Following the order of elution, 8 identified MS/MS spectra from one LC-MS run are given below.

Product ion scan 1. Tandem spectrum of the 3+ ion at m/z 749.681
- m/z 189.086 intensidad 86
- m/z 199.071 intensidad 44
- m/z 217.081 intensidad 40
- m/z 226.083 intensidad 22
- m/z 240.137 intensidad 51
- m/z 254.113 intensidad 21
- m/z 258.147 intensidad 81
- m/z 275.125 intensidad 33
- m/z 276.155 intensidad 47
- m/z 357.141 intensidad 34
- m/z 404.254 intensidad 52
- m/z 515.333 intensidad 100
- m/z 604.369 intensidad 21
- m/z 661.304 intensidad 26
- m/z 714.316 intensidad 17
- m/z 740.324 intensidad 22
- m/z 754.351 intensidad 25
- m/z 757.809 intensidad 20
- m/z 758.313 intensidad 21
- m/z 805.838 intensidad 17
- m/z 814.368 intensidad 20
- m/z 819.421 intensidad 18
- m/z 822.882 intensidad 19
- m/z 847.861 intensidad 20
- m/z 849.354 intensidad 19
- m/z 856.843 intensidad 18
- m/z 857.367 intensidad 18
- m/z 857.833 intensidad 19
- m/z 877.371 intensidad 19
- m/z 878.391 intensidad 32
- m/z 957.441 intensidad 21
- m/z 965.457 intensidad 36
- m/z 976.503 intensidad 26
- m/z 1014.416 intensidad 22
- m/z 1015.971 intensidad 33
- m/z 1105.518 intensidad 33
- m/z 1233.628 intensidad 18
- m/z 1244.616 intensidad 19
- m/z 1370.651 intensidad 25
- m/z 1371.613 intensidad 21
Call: DTTGVEHHHQENEESIKEK, very high
Interpreted peaks:
- a2, 189.086
- y2-H2O, 258.147
- y3, 404.254
- y2, 276.155
- b2-H2O, 199.071
- b2, 217.081
- y16(2+), 965.457
- b4-H2O, 357.141
- y9, 1105.518
- y17(2+), 1015.971
- int. HH, 275.125
- y14-H2O(2+), 878.391
- y8, 976.503
- y12(2+), 754.351
- y11, 1370.651
- b7, 740.324
- y5, 604.369
- b13(2+) iso1, 758.313
- y13-NH3(2+), 814.368
- b13(2+), 757.809
- b8, 877.371
- y13(2+), 822.882
- b15-H2O(2+), 856.843

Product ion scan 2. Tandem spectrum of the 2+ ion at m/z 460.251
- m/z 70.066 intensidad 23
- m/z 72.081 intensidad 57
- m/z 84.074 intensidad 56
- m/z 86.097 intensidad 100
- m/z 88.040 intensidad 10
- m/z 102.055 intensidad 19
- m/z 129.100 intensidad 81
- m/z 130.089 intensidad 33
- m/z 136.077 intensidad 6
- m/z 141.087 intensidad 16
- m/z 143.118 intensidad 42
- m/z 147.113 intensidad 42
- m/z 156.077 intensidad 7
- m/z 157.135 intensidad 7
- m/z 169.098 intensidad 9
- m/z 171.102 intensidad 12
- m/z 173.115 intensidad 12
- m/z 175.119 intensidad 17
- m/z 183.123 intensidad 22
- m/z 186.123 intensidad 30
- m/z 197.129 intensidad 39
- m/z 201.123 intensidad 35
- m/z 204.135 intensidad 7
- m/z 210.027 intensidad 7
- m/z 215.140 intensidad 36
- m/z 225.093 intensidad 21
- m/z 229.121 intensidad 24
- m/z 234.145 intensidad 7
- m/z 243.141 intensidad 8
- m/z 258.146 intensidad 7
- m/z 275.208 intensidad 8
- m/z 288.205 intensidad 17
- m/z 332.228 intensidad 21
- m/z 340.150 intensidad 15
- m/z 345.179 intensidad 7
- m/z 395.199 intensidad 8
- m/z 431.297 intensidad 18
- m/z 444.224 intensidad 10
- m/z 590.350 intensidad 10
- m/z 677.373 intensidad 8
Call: ELDMVGKK, very high
Interpreted peaks:
- immonium L/I, 86.097
- immonium V, 72.081
- y1, 147.113
- a2, 215.140
- y3, 332.228
- a1, 102.055
- y4, 431.297
- b3-H2O, 340.150
- immonium D, 88.040
- y2, 275.208

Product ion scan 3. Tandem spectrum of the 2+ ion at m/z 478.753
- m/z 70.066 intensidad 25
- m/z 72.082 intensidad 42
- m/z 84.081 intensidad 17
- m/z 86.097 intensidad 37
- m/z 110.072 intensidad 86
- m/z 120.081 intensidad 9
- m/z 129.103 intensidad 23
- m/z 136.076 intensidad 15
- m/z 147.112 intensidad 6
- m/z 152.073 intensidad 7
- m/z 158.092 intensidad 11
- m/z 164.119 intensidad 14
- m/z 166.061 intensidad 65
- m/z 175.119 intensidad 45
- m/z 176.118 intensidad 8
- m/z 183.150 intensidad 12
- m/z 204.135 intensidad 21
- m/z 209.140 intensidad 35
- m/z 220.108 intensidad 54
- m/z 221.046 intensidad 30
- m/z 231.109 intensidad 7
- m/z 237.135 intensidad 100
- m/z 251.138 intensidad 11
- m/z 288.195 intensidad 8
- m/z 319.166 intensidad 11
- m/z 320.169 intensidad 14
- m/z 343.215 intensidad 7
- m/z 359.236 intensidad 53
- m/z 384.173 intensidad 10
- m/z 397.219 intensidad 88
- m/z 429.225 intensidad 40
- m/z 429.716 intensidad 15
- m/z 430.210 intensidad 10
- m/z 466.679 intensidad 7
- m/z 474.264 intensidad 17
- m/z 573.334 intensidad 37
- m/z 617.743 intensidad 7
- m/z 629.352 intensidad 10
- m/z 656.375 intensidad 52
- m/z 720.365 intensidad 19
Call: VHM[+15.9949]VDAIR, very high
Interpreted peaks:
- b2, 237.135
- y7-CH4SO(2+), 397.219
- immonium H, 110.072
- y3, 359.236
- y6-CH4SO, 656.375
- y1, 175.119
- immonium V, 72.082
- y7(2+), 429.225
- immonium L/I, 86.097
- y5, 573.334
- a2, 209.140
- y6, 720.365
- y4, 474.264
- b3-CH4SO, 320.169
- y1-NH3, 158.092
- b3, 384.173

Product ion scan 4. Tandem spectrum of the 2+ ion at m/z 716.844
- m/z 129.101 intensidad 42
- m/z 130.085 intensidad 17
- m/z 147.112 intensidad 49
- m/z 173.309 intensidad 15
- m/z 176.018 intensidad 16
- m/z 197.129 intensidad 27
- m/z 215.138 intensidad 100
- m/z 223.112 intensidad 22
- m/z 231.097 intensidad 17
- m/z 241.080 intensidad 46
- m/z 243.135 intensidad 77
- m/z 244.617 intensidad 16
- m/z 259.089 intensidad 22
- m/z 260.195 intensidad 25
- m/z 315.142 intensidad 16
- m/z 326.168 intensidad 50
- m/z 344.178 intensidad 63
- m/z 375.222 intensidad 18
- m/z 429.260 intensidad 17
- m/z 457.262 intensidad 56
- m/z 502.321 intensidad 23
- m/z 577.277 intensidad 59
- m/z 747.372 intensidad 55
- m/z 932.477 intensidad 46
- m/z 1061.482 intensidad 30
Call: IEEEGQGISDEVK, high
Interpreted peaks:
- a2, 215.138
- b2, 243.135
- a3, 344.178
- y5, 577.277
- y1, 147.112
- y9, 932.477
- int. EE-H2O, 241.080
- y1-H2O, 129.101
- int. EE, 259.089
- y3, 375.222
- y1-NH3, 130.085
- int. EE-CO, 231.097

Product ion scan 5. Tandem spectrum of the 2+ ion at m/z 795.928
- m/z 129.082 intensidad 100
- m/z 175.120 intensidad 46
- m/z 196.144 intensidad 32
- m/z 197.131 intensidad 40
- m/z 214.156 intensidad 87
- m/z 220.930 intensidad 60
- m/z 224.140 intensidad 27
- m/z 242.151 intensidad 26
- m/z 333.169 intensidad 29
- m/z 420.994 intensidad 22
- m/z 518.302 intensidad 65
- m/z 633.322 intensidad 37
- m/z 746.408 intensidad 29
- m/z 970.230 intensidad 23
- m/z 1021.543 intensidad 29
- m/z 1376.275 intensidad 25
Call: QILSQGFALDGKGEK, high
Interpreted peaks:
- a2, 214.156
- y5, 518.302
- y6, 633.322
- y7, 746.408
- y10, 1021.543
- b2-H2O, 224.140
- b2, 242.151

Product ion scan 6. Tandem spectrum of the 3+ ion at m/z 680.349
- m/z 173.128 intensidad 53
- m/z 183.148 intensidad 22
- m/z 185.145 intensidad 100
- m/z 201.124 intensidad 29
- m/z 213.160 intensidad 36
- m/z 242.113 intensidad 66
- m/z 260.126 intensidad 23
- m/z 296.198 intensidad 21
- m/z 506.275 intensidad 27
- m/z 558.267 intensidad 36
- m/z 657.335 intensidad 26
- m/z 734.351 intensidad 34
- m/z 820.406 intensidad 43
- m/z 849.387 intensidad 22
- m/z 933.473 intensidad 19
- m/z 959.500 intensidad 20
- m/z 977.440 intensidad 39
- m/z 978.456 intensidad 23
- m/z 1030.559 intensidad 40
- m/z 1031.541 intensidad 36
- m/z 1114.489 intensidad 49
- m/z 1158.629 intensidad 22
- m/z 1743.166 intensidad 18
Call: VITVVLNADHQDNNPYAR, high
Interpreted peaks:
- y9, 1114.489
- y8, 977.440
- b2, 213.160
- y6, 734.351
- y4, 506.275
- y7, 849.387
- b3-H2O, 296.198

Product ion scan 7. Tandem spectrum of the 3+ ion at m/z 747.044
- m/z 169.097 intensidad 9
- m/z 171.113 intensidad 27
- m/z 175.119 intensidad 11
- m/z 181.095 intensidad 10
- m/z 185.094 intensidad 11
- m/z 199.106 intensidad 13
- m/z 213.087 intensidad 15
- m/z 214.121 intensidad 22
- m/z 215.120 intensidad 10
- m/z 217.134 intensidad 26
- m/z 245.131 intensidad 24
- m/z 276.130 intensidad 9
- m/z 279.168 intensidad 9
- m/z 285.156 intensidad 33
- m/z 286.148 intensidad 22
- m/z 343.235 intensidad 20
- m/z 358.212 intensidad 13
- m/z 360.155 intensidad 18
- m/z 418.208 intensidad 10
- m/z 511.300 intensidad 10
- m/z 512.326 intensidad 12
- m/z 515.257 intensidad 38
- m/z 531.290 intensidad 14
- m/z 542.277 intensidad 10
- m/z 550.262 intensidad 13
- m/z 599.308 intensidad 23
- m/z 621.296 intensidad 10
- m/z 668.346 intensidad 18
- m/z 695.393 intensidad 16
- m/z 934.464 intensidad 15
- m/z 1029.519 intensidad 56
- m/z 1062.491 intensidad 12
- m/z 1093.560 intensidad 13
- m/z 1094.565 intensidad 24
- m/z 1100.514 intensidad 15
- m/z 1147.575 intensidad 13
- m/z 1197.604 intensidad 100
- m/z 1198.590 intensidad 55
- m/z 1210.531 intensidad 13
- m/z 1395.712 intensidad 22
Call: AVDPFLSNPTPAPTYHLNER, high
Interpreted peaks:
- y10, 1197.604
- y8, 1029.519
- y8(2+), 515.257
- b2, 171.113
- int. PF-CO, 217.134
- int. PF, 245.131
- y10(2+), 599.308
- y2-H2O, 286.148
- y12, 1395.712
- int. DPF, 360.155
- y5, 668.346
- int. DP, 213.087
- y4, 531.290
- int. PT, 199.106
- int. PFL, 358.212
- y1, 175.119
- int. DP-CO, 185.094
- y3, 418.208
- int. PA, 169.097

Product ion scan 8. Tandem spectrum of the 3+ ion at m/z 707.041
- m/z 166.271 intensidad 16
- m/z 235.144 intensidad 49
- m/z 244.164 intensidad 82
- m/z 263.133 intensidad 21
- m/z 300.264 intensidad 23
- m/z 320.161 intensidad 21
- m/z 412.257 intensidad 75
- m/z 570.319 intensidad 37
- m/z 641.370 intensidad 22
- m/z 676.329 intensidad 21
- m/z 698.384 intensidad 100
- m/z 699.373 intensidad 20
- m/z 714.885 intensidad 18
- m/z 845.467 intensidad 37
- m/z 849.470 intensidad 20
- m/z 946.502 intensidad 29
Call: YVGLDGAVLGIDTFGASAPAPK, high
Interpreted peaks:
- y8, 698.384
- y2, 244.164
- y4, 412.257
- a2, 235.144
- y9, 845.467
- y6, 570.319
- y10, 946.502
- y7, 641.370
- b3, 320.161
- b7, 676.329

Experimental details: The study's record names Streptococcus pneumoniae TIGR4 and Streptococcus pneumoniae D39. Conditions of this sample: strain: TIGR4; genotype: wild type; material: cell lysate; extract: size-exclusion fractions 4-5, >10 kDa, SDS-PAGE band. Cleavage enzyme: trypsin. Mass spectrometer used: Q Exactive HF.